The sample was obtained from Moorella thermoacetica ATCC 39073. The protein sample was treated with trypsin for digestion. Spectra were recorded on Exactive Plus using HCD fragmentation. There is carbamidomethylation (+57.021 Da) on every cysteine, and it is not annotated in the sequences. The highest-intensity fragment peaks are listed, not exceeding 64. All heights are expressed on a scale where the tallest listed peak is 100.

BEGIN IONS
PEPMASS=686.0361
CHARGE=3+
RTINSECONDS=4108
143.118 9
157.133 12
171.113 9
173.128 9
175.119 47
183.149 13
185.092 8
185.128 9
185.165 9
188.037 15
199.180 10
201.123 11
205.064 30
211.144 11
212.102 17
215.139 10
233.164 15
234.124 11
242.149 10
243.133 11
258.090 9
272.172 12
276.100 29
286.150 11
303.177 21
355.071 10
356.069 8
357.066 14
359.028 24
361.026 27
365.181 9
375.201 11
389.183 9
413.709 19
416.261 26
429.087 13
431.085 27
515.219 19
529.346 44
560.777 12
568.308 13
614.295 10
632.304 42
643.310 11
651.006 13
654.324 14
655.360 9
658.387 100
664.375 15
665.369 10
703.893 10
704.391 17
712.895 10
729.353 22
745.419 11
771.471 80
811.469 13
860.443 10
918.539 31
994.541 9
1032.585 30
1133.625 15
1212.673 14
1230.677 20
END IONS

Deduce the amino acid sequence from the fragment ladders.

The precursor at m/z 686.0361 with charge 3+ has a neutral mass of 2055.086 Da.

The y series goes from the C-terminus, and its starting value is water plus a proton (19.018):
y1 175.119: +156.101 = R
y2 303.177: +128.058 = Q
y3 416.261: +113.084 = L/I
y4 529.346: +113.085 = L/I
y5 658.387: +129.041 = E
y6 771.471: +113.084 = L/I
y7 918.539: +147.068 = F
y8 1032.585: +114.046 = N
y9 1133.625: +101.040 = T
y10 1230.677: +97.052 = P
Taking the last y ion from MH+ leaves 825.42 = an unresolved gap

b series, read from the N-terminus, beginning at a proton (1.007):
b2 205.064: +204.057 = a gap that may be G + M(+15.99) (this step gives no order)
b3 276.100: +71.036 = A
b4 389.183: +113.083 = L/I
b6 632.304: +243.121 = a gap that may be D + K, or R + S (this step gives no order)
b7 729.353: +97.049 = P

Between the cleavages of b 729.353 and y 1230.677, by the precursor mass: 97.07 = P

Together the steps give <204.057>AL<243.121>PPPTNFLELLQR, with each open stretch written as its mass. L stands for leucine or isoleucine, which have the same mass.

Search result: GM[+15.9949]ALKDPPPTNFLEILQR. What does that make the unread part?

GM[+15.9949] weighs 204.057, for the gap of 204.057.
KD weighs 243.122, for the gap of 243.121.
Whole peptide: calculated 2055.082 Da, measured 2055.086.

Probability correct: 0.99
Peaks accounted for:
  157.133 int(AL-CO)
  175.119 y1+
  185.128 int(AL)
  205.064 b2+
  212.102 b3-CH4SO+
  215.139 int(LE-CO)
  242.149 int(LQ)
  243.133 int(LE)
  258.090 b3-H2O+
  276.100 b3+
  286.150 y2-NH3+
  303.177 y2+
  365.181 b7++
  375.201 int(NFL)
  389.183 b4+
  413.709 b8++
  416.261 y3+
  529.346 y4+
  560.777 b11-H2O++
  568.308 b6-CH4SO+
  614.295 b6-H2O+
  632.304 b6+
  643.310 b12++
  654.324 int(PPPTNF)
  655.360 y11-H2O++
  658.387 y5+
  664.375 y11++
  703.893 y12-H2O++
  704.391 y12-NH3++
  712.895 y12++
  729.353 b7+
  771.471 y6+
  918.539 y7+
  1032.585 y8+
  1133.625 y9+
  1212.673 y10-H2O+
  1230.677 y10+